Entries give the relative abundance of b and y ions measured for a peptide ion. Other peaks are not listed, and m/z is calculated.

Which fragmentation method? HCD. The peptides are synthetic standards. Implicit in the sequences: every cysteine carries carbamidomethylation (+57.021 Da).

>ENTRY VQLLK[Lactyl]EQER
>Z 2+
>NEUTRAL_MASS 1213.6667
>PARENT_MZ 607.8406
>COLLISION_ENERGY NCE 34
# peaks
mz=175.119 int=12 y1
mz=228.134 int=61 b2
mz=304.162 int=6 y2
mz=341.218 int=16 b3
mz=381.193 int=3 y5^2
mz=432.220 int=10 y3
mz=437.735 int=4 y6^2
mz=454.302 int=1 b4
mz=494.277 int=1 y7^2
mz=561.263 int=24 y4
mz=761.379 int=49 y5
mz=874.463 int=60 y6
mz=987.547 int=100 y7
mz=1115.605 int=4 y8

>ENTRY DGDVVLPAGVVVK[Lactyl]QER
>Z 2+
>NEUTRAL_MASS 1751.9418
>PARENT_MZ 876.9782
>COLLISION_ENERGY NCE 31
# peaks
mz=173.056 int=4 b2
mz=175.119 int=41 y1
mz=288.083 int=33 b3
mz=304.162 int=4 y2
mz=387.151 int=46 b4
mz=432.220 int=8 y3
mz=486.219 int=29 b5
mz=577.830 int=8 y10^2
mz=599.304 int=11 b6
mz=632.336 int=3 y4
mz=634.372 int=2 y11^2
mz=696.356 int=5 b7
mz=731.405 int=7 y5
mz=733.440 int=1 y13^2
mz=830.473 int=4 y6
mz=929.541 int=3 y7
mz=986.563 int=9 y8
mz=1057.600 int=3 y9
mz=1154.653 int=100 y10
mz=1267.737 int=23 y11
mz=1366.805 int=3 y12

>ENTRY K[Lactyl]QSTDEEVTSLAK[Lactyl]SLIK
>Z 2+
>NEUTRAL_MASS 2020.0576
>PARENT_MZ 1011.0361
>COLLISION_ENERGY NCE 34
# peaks
mz=147.113 int=19 y1
mz=260.197 int=13 y2
mz=329.182 int=100 b2
mz=373.281 int=12 y3
mz=416.214 int=34 b3
mz=460.313 int=35 y4
mz=632.289 int=10 b5
mz=660.429 int=28 y5
mz=731.466 int=36 y6
mz=844.550 int=10 y7
mz=890.374 int=5 b7
mz=931.582 int=25 y8
mz=989.442 int=7 b8
mz=1032.630 int=49 y9
mz=1131.698 int=32 y10
mz=1260.741 int=21 y11
mz=1389.784 int=16 y12
mz=1504.810 int=17 y13
mz=1605.858 int=14 y14
mz=1692.890 int=39 y15

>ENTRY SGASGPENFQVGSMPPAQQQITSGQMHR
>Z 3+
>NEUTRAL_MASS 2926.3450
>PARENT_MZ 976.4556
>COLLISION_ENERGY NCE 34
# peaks
mz=145.061 int=5 b2
mz=175.119 int=11 y1
mz=216.098 int=4 b3
mz=303.130 int=2 b4
mz=312.178 int=3 y2
mz=358.169 int=2 y6^2
mz=360.151 int=1 b5
mz=443.218 int=4 y3
mz=457.204 int=1 b6
mz=586.247 int=2 b7
mz=628.298 int=9 y5
mz=700.290 int=2 b8
mz=715.330 int=14 y6
mz=741.368 int=9 y13^2
mz=789.894 int=100 y14^2
mz=816.378 int=32 y7
mz=847.358 int=5 b9
mz=855.414 int=3 y15^2
mz=927.441 int=4 y17^2
mz=929.462 int=20 y8
mz=975.417 int=4 b10
mz=976.975 int=6 y18^2
mz=1057.521 int=16 y9
mz=1074.485 int=3 b11
mz=1185.579 int=15 y10
mz=1218.539 int=2 b13
mz=1284.608 int=2 y23^2
mz=1313.638 int=8 y11
mz=1349.579 int=2 b14
mz=1384.675 int=3 y12
mz=1481.728 int=14 y13
mz=1578.781 int=19 y14
mz=1853.875 int=2 y17

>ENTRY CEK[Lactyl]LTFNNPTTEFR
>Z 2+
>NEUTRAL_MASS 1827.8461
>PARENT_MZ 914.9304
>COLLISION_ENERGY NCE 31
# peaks
mz=175.119 int=100 y1
mz=322.187 int=43 y2
mz=451.230 int=9 y3
mz=653.325 int=28 y5
mz=670.336 int=6 y11^2
mz=750.378 int=64 y6
mz=827.875 int=18 b13^2
mz=864.421 int=34 y7
mz=965.440 int=7 b7
mz=978.464 int=71 y8
mz=1079.483 int=13 b8
mz=1125.532 int=3 y9
mz=1226.580 int=80 y10
mz=1277.583 int=5 b10
mz=1339.664 int=22 y11

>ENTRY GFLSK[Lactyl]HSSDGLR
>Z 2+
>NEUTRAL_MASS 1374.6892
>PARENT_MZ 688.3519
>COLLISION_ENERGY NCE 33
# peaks
mz=175.119 int=78 y1
mz=205.097 int=48 b2
mz=288.203 int=100 y2
mz=318.181 int=13 b3
mz=345.224 int=35 y3
mz=529.765 int=27 y9^2
mz=547.283 int=17 y5
mz=586.307 int=23 y10^2
mz=634.315 int=41 y6
mz=771.374 int=69 y7
mz=971.490 int=15 y8
mz=1058.522 int=66 y9